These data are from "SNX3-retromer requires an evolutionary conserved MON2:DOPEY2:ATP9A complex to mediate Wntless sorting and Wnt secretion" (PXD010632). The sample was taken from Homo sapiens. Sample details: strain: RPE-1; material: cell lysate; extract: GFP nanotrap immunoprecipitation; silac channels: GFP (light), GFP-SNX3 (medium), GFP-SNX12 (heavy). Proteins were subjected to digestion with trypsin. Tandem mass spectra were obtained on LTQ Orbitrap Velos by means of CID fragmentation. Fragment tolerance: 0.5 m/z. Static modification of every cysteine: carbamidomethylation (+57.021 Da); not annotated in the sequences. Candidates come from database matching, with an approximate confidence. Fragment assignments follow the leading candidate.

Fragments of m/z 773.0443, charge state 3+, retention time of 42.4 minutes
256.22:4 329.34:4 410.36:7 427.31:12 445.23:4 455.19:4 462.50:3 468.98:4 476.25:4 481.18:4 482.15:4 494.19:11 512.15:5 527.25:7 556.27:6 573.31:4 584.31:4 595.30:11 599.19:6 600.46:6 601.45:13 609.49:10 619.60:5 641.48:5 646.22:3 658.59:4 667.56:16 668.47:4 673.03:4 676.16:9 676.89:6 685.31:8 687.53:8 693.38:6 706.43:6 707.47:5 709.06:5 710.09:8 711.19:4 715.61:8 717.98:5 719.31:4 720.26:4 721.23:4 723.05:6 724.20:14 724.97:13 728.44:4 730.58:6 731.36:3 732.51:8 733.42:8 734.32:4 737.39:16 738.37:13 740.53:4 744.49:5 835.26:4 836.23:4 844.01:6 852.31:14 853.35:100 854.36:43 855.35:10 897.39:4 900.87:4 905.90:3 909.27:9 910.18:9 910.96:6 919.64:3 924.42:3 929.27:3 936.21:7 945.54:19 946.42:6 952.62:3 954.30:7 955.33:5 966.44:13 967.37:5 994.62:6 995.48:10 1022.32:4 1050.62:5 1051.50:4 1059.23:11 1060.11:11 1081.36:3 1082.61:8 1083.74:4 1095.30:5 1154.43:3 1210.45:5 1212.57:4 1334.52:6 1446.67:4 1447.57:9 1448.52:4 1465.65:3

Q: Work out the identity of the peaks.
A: {"y2 +TK[+8.0142]": 256.22, "y5 +NGE": 556.27, "y6 +E": 685.31, "y8 +PA": 853.35, "y8 2+": 427.31, "y9 +L": 966.44, "y10 +D": 1081.36, "y11 +E": 1210.45, "y13 +TK[+8.0142]": 1447.57, "y17 2+": 945.54, "y18 2+ +V": 995.48, "y19 2+ +E": 1059.23, "b12 2+": 676.16, "b5-H2O": 481.18, "b6-H2O": 595.30, "b8-H2O": 852.31, "y8 M+1": 854.36, "y9 M+1": 967.37, "y13 M+1": 1448.52}

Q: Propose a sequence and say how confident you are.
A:
1) QAEVANQETK[+8.0142]EDLPAENGETK[+8.0142], secure, 99%

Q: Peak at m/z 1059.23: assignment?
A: The ion y19 2+ accounts for m/z 1059.23: the last 19 residues (EVANQETKEDLPAENGETK), charge 2+.